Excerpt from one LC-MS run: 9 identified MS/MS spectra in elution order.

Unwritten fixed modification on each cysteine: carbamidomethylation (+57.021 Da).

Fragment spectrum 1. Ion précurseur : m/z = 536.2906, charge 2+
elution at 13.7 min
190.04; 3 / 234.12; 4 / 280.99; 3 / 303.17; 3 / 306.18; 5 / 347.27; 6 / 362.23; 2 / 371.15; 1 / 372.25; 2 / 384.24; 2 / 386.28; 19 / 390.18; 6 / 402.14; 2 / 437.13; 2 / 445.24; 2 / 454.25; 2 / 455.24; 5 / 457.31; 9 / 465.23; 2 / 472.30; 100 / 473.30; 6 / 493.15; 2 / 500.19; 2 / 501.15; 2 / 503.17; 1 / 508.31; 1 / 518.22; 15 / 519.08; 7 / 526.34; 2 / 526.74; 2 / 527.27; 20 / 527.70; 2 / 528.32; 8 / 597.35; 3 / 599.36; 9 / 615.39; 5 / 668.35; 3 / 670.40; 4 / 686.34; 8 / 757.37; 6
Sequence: AATASAAAAPAAK
Assignment confidence: confident, 99%
Calculated monoisotopic mass: 1070.5720 Da | Explained intensity: 39% | Source protein: Xanthine dehydrogenase (AB1Y20_008091, A0AB34ITR4) | Protein's organism: Prymnesium parvum | Residues the ladder does not order: A1-A4, P10-K13
Ion assignments: b5-H2O 384.24; y4 386.28; b5 402.14; b6-H2O 455.24; y5 457.31; b6 473.30; b7-H2O 526.34; precursor-H2O++ 527.27; y6 528.32; b8-H2O 597.35; y7 599.36; b8 615.39; b9-H2O 668.35; y8 670.40; b9 686.34; y9 757.37

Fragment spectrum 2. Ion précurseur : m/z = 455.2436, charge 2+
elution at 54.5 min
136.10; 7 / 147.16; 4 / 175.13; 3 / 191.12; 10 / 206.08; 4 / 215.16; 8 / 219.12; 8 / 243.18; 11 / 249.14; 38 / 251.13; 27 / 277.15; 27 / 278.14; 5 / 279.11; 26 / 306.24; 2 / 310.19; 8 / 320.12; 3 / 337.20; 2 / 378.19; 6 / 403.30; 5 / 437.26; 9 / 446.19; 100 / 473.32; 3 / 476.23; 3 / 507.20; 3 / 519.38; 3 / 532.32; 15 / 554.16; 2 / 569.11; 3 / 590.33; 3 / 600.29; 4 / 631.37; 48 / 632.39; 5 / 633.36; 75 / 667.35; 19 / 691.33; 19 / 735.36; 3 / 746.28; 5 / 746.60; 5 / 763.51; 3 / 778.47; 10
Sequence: YLNQLMK
Assignment confidence: confident, 99%
Calculated monoisotopic mass: 908.4790 Da | Explained intensity: 49% | Source protein: Phosphoribosyltransferase domain-containing protein (AB1Y20_004650, A0AB34IZE1) | Protein's organism: Prymnesium parvum | Residues the ladder does not order: Y1-L2, N3-L5
Ion assignments: y1 147.16; a2 249.14; b2 277.15; y2 278.14; precursor-H2O++ 446.19; b5 632.39; y5 633.36; a6 735.36; b6-NH3 746.28; b6 763.51

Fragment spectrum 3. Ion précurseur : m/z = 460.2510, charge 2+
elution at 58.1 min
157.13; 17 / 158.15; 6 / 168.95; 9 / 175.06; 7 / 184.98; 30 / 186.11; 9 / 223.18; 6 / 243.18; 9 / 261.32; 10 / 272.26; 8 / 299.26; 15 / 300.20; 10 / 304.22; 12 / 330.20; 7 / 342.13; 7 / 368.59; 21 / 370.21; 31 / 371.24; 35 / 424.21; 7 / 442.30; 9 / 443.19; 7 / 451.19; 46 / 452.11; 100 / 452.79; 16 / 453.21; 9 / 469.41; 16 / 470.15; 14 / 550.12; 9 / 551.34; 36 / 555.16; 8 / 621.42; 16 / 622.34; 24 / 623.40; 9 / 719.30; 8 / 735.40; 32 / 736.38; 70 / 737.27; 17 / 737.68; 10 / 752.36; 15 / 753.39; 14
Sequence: ALNAVFER
Assignment confidence: confident, 99%
Calculated monoisotopic mass: 918.4923 Da | Explained intensity: 33% | Source protein: ACT domain-containing protein (AB1Y20_003357, A0AB34JAN3) | Protein's organism: Prymnesium parvum | Residues the ladder does not order: A1-L2
Ion assignments: a2 or y1-H2O 157.13; y1 175.06; b3 299.26; y2 304.22; b4 370.21; precursor-NH3++ 452.11; b5 469.41; y5 621.42; y6 735.40

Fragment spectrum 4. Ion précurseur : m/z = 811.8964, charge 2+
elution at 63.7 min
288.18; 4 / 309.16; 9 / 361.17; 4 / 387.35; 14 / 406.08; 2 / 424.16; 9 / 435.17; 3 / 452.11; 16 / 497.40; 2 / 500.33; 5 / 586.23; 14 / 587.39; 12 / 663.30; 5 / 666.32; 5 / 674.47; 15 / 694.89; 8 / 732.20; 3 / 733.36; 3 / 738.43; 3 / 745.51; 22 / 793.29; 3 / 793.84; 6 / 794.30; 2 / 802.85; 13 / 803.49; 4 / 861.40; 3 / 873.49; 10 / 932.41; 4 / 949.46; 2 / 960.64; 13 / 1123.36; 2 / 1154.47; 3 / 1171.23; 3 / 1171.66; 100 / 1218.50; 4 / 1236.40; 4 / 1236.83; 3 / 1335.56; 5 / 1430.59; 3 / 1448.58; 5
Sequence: FSGCPNSQASSIVIR
Assignment confidence: confident, 99%
Calculated monoisotopic mass: 1621.7882 Da | Explained intensity: 88% | Source protein: CCT-beta (AB1Y20_021935, A0AB34JHG8) | Protein's organism: Prymnesium parvum | Residues the ladder does not order: P5-N6
Ion assignments: y2 288.18; y3 387.35; a4 424.16; b4-NH3 435.17; b4 452.11; y4 500.33; y11++ 586.23; y5 587.39; b6 663.30; y12++ 666.32; y6 674.47; y13++ 694.89; b7-H2O 732.20; y14++ 738.43; y7 745.51; precursor-H2O++ 802.85; b8-NH3 861.40; y8 873.49; b9-NH3 932.41; b9 949.46; y9 960.64; b11 1123.36; y11 1171.66; b12-H2O 1218.50; b12 1236.40; b13 1335.56; b14-H2O 1430.59; b14 1448.58

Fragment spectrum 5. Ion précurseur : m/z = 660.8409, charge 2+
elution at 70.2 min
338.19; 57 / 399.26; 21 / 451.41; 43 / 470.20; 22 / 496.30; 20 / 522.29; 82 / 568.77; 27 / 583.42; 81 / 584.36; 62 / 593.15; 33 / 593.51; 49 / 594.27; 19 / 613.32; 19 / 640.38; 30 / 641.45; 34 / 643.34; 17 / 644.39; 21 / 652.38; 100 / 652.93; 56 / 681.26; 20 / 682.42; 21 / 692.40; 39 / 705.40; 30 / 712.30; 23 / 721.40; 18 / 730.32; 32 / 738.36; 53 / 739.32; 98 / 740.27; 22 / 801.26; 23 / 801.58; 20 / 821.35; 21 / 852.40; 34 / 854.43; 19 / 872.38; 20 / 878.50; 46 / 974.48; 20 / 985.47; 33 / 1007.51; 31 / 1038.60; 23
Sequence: AVLDALGSVM(+15.99)SNK
Assignment confidence: fairly confident, 90%
Calculated monoisotopic mass: 1319.6755 Da | Explained intensity: 17% | Source protein: Serine hydroxymethyltransferase (AB1Y20_017475, A0AB34JP43) | Protein's organism: Prymnesium parvum | Residues the ladder does not order: A1-D4, S8-K13
Ion assignments: b4 399.26; b5 470.20; b6 583.42; b7 640.38; y6 681.26; y7-NH3 721.40; y7 738.36

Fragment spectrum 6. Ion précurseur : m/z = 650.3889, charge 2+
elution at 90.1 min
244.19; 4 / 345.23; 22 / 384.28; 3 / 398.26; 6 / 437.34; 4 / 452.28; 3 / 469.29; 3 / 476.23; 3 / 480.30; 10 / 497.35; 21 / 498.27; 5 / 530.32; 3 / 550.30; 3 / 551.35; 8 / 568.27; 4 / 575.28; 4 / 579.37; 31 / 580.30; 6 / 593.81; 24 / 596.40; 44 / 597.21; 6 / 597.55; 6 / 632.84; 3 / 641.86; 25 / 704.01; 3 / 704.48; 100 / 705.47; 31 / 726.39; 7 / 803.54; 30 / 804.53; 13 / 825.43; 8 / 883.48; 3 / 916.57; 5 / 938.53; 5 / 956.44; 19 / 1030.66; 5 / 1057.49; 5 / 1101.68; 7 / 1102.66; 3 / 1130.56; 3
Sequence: VVANLVPGLYVR
Assignment confidence: confident, 99%
Calculated monoisotopic mass: 1298.7711 Da | Explained intensity: 67% | Source protein: 50S ribosomal protein L22, chloroplastic (AB1Y20_002416, A0AB34JAA6) | Protein's organism: Prymnesium parvum | Residues the ladder does not order: P7-G8, Y10-R12
Ion assignments: b4 384.28; y3 437.34; a5 469.29; b5-NH3 480.30; b5 497.35; b5 isotope 498.27; y4 550.30; y10++ 551.35; b6-NH3 579.37; b6-NH3 isotope 580.30; b6 596.40; b6 isotope 597.21; y6 704.48; y6 isotope 705.47; y7 803.54; y7 isotope 804.53; y8 916.57; y9 1030.66; y10 1101.68; y10 isotope 1102.66

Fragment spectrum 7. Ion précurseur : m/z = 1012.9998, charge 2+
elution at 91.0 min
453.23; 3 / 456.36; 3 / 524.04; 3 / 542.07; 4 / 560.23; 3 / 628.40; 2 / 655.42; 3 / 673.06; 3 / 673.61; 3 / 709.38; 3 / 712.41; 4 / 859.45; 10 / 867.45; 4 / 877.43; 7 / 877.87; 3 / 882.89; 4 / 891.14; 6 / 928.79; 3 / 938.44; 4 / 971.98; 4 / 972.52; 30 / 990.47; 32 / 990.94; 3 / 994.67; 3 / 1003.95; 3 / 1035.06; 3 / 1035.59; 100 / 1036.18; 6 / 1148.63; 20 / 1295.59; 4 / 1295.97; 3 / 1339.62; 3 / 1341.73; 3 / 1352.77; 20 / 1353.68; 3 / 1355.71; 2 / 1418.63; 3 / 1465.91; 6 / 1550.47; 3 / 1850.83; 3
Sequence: SDAGGTALGFIPAGTGNTYVR
Assignment confidence: fairly confident, 90%
Calculated monoisotopic mass: 2023.9963 Da | Explained intensity: 79% | Source protein: DAGKc domain-containing protein (AB1Y20_004272, A0AB34J993) | Protein's organism: Prymnesium parvum | Residues the ladder does not order: S1-A7, G14-T15, G16-V20
Ion assignments: b7 560.23; b8-H2O 655.42; y6 709.38; b9-H2O 712.41; b10-H2O 859.45; y8 867.45; b10 877.43; y9 938.44; b11-H2O 972.52; b11 990.47; precursor-H2O++ 1003.95; y10 1035.59; y11 1148.63; y12 1295.59; y13 1352.77; y13 isotope 1353.68; b16-H2O 1355.71; y14 1465.91; b20 1850.83

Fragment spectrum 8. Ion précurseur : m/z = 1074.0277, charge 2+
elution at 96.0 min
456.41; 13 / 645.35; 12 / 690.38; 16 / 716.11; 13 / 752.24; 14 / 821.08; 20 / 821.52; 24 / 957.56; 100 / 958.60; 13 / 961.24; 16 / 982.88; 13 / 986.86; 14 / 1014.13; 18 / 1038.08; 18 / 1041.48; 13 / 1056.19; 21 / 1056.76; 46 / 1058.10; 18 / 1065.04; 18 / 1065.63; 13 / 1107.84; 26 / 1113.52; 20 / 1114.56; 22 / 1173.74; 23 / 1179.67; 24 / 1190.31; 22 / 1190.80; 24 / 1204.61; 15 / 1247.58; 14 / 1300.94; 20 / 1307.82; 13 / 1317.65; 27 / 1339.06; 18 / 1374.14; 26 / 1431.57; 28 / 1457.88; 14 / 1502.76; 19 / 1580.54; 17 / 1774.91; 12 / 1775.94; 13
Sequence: YPAAELAGNFGVPAVTTDPEK
Assignment confidence: fairly confident, 90%
Calculated monoisotopic mass: 2146.0582 Da | Explained intensity: 42% | Source protein: Chloroplast light harvesting protein (AB1Y20_023209, A0AB34JGA7) | Protein's organism: Prymnesium parvum | Residues the ladder does not order: Y1-L6, G8-F10, P13-V15, T16-D18, P19-K21
Ion assignments: b6 645.35; y6 690.38; y15++ 752.24; y9 957.56; y9 isotope 958.60; y10 1056.76; precursor-H2O++ 1065.04; y11 1113.52; b12 1190.80; y14 1431.57; b15 1457.88; y15 1502.76; b18 1774.91; b18 isotope 1775.94

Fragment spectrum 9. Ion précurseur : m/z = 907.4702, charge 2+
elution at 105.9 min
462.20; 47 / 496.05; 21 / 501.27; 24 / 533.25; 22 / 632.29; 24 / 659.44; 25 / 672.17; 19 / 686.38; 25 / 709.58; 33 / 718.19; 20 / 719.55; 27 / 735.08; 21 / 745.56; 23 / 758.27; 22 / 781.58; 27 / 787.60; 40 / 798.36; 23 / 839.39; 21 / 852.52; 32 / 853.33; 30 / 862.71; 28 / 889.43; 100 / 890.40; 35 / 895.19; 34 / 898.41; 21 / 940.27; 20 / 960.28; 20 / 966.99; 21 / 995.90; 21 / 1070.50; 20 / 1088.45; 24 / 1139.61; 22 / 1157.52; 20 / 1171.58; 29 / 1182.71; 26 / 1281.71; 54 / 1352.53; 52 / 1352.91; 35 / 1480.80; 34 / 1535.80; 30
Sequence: (-17.03)-QAVITTELTEIVAGAESV
Assignment confidence: confident, 99%
Calculated monoisotopic mass: 1812.9357 Da | Explained intensity: 35% | Source protein: ATP synthase subunit gamma (AB1Y20_003117, A0AB34JB12) | Protein's organism: Prymnesium parvum | Residues the ladder does not order: Q1-T5, T6-E7, G14-A15, E16-V18
Ion assignments: y5 462.20; b5 496.05; y6 533.25; y7 632.29; y8 745.56; b8 839.39; precursor-H2O++ 898.41; b9 940.27; y11-H2O 1070.50; y11 1088.45; b11 1182.71; b12 1281.71; b13 1352.53; b15 1480.80

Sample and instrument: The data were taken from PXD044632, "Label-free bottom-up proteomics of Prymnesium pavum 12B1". Sample: Prymnesium parvum. Recorded for this sample: strain: 12B1; material: lyophilized cell pellet; extract: tryptic peptides (urea/SDS lysate). Digestion enzyme: trypsin. The spectra come from Orbitrap Fusion, and fragmentation was by CID. Fragment masses are of low resolution, good to about 0.5 m/z.